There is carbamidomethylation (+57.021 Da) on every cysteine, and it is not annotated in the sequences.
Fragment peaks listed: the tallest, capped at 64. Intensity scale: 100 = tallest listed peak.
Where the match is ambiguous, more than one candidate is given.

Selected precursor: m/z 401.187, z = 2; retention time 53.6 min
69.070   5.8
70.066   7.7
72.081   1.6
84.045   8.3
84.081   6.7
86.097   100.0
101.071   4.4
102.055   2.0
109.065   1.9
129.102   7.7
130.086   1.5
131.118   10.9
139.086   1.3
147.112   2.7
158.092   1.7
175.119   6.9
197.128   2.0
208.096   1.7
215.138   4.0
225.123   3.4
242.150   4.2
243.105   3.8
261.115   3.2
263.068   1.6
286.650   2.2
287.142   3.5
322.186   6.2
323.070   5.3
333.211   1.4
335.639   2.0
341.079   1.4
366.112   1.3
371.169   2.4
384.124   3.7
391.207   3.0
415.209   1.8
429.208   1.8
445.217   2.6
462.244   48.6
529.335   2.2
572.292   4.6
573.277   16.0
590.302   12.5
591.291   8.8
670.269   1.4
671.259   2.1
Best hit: AGLAS(+79.97)FR (98%)
Modifications: phosphorylation on S5
Chemical formula: C32H53N10O12P
Intensity explained: 53%
Backbone bonds with an ion: 3 of 6
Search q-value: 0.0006
Order not shown by the fragments: A1-L3, A4-S5
Peak labels:
69.070   5.8 none
70.066   7.7 none
72.081   1.6 none
84.045   8.3 none
84.081   6.7 none
86.097   100.0 immonium L/I
101.071   4.4 a2
102.055   2.0 none
109.065   1.9 none
129.102   7.7 none
130.086   1.5 none
131.118   10.9 none
139.086   1.3 none
147.112   2.7 none
158.092   1.7 y1-NH3
175.119   6.9 y1
197.128   2.0 none
208.096   1.7 none
215.138   4.0 none
225.123   3.4 none
242.150   4.2 b3
243.105   3.8 none
261.115   3.2 none
263.068   1.6 none
286.650   2.2 none
287.142   3.5 none
322.186   6.2 y2
323.070   5.3 none
333.211   1.4 none
335.639   2.0 none
341.079   1.4 none
366.112   1.3 none
371.169   2.4 none
384.124   3.7 none
391.207   3.0 y3-H3PO4
415.209   1.8 none
429.208   1.8 none
445.217   2.6 none
462.244   48.6 y4-H3PO4
529.335   2.2 none
572.292   4.6 none
573.277   16.0 none
590.302   12.5 none
591.291   8.8 none
670.269   1.4 none
671.259   2.1 none

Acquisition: Organisms in this study: Macaca mulatta and Rattus norvegicus. Recorded for this sample: material: dorsolateral prefrontal cortex; time: 28.6 years of age; age group: aged; extract: heat-stable fraction, TiO2 phosphopeptide enrichment. The protein sample was treated with trypsin for digestion. Spectrometer: Q Exactive.